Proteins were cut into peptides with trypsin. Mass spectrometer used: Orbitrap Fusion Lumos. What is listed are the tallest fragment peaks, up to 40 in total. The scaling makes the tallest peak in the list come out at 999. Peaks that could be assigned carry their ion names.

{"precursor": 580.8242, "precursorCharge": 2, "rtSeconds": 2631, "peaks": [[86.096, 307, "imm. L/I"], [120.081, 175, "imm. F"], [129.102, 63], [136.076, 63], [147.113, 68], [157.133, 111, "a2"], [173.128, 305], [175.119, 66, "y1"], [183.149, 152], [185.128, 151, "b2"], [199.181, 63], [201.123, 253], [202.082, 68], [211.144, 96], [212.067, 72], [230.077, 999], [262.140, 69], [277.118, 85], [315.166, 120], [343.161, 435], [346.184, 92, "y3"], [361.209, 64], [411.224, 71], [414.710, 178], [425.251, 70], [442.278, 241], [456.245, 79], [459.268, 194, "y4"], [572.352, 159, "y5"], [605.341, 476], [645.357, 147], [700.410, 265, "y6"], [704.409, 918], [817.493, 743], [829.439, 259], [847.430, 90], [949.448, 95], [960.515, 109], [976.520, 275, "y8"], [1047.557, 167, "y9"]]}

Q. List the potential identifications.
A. {"IAFEQILNGR": "99%"}
Apparently also in the isolation window: DNIIVYPIGR (2+, m/z 580.33): 230.077 b2 | 343.161 b3 | 442.278 y4 | 456.245 b4 | 605.341 y5 | 704.409 y6 | 817.493 y7